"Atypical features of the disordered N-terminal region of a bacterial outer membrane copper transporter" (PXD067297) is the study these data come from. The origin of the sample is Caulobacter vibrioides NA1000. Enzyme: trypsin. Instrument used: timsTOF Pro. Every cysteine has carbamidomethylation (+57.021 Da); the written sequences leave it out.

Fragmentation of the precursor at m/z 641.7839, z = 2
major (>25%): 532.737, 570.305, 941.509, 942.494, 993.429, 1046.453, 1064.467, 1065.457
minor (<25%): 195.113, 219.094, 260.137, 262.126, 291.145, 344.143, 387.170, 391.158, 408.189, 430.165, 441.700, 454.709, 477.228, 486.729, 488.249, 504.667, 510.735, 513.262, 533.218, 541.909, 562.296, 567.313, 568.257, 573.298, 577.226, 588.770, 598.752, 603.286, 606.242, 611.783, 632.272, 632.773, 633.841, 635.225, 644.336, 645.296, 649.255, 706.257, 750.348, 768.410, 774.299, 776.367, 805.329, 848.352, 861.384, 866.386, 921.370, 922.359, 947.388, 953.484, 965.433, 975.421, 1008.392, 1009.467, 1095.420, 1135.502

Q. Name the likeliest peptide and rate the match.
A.
* MKVEDFDQAAE	high

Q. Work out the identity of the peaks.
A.
* 219.094 = y2 +AE
* 533.218 = y5 +DQA
* 488.249 = b4
* 603.286 = b5 +D
* 750.348 = b6 +F
* 993.429 = b8 +DQ
* 1064.467 = b9 +A
* 532.737 = b9 2+
* 1135.502 = b10 +A
* 568.257 = b10 2+
* 848.352 = b7-NH3
* 975.421 = b8-H2O
* 1046.453 = b9-H2O
* 965.433 = a8
* 632.773 = prec-H2O 2+
* 344.143 = internal-VED
* 391.158 = internal-FDQ

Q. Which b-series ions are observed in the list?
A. b4, b5, b6, b8, b9 and b10.

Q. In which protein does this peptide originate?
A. TetR-family transcriptional regulator (CCNA_03832, A0A0H3CE71), residues 148 to 158.

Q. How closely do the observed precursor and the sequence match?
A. The calculated m/z equals 641.7846; accordingly, the error equals -1.1 ppm.